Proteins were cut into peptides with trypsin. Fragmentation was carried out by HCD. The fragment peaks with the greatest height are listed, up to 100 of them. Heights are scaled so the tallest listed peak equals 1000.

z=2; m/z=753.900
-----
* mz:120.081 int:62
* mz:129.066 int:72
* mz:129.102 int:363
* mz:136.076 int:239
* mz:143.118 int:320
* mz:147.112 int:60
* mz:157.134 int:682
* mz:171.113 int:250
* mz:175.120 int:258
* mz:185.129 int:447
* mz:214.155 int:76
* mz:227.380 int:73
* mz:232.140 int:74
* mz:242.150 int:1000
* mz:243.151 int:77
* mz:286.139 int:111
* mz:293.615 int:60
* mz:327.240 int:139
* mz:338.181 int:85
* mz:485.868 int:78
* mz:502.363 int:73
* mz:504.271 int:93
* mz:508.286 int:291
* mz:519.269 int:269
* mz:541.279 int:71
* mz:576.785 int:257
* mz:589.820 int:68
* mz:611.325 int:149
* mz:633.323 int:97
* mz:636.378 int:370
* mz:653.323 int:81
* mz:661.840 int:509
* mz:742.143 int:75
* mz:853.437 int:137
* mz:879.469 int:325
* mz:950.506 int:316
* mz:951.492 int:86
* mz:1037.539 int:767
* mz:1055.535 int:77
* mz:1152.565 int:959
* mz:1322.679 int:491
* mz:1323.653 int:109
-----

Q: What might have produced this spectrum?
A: ALGLDSANEKGLYR
Reliability: near certain

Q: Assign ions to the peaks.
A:
| m/z | ion |
|---|---|
| 242.150 | b(3) |
| 1152.565 | y(10) |
| 1037.539 | y(9) |
| 157.134 | a(2) |
| 661.840 | y(12)++ |
| 1322.679 | y(12) |
| 185.129 | b(2) |
| 636.378 | y(5) |
| 879.469 | y(7) |
| 143.118 | internal LG-CO |
| 950.506 | y(8) |
| 508.286 | y(4) |
| 519.269 | y(9)++ |
| 175.120 | y(1) |
| 576.785 | y(10)++ |
| 171.113 | internal LG |
| 136.076 | Y immonium |
| 286.139 | internal GLD |
| 633.323 | y(11)++ |
| 338.181 | y(2) |
| 653.323 | y(12)-NH3++ |
| 243.151 | b(3) M+1 |
| 214.155 | a(3) |

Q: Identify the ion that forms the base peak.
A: The ion b(3) accounts for m/z 242.150: the first 3 residues (ALG), charge 1+.

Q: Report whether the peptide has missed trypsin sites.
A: 1 skipped, after K10.

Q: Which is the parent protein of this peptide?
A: Peptidyl-prolyl cis-trans isomerase FKBP5 (FKBP5, Q13451), residues 343 to 356.